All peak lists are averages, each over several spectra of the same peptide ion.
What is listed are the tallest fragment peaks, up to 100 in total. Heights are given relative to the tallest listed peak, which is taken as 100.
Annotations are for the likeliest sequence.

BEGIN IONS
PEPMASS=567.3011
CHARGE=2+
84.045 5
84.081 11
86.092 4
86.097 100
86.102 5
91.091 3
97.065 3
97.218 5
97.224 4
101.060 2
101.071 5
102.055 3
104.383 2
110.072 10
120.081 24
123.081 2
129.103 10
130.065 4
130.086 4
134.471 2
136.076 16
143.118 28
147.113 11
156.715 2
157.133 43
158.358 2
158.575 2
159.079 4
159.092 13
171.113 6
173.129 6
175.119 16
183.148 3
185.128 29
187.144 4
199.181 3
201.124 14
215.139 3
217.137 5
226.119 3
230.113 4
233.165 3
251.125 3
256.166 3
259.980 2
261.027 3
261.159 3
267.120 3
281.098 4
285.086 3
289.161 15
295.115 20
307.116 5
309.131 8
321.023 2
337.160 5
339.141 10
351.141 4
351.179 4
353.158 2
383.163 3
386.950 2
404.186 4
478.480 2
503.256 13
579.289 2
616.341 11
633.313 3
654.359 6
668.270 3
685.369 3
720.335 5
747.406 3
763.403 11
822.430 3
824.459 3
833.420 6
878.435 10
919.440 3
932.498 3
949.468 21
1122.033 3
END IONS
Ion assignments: y1 (175.119); y2 (289.161); y3 (404.186); y4 (503.256); y5 (616.341); y6 (763.403); y7 (878.435); y8 (949.468); b2 (185.128); b3 (256.166); a2 (157.133); int FI-28 (233.165); int FI (261.159); imm. L/I (86.097); imm. F (120.081)
ID: ALADFIVDNR
Chance of being right: 99%
Modifications: none; Molecular formula: C50H80N14O16; Calculated monoisotopic mass: 1132.5877 Da; Explained intensity: 47%; Source protein: Beta-1,6-galactofuranosyltransferase WbbI (wbbI, P37749); Residues: 264-273; Residues whose order the peaks leave open: A1-L2

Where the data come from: The sample comes from Escherichia coli. The fragments were produced by HCD.